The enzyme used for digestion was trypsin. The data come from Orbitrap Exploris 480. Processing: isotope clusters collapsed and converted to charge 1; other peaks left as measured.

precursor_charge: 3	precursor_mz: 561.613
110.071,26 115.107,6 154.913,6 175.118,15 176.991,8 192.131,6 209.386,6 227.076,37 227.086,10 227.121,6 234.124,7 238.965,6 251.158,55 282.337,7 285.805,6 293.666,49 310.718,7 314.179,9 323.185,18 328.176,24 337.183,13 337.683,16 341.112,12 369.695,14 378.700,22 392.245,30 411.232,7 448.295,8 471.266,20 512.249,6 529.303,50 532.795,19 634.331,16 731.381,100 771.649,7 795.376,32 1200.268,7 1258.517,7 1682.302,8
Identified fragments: 175.118 = y1 +R; 795.376 = y6; 392.245 = b1 +(tmtpro)-S; 529.303 = b2 +H; 293.666 = b3^2 +G; 337.183 = b4^2 +S; 471.266 = y4-CH4SO; 634.331 = y5-CH4SO; 731.381 = y6-CH4SO; 328.176 = b4-H2O^2; 378.700 = b5-H2O^2; 110.071 = imm. H
Shortlist:
1) (tmtpro)-SHGSTNPYNM(ox)VR (confidence 0.99)
Modifications: a TMTpro tag on the N-terminus and oxidation on M10 | Calculated mass: 1681.8167 Da | Bond coverage: 6 of 11 | Stretches of unproven order: T5-N6, P7-V11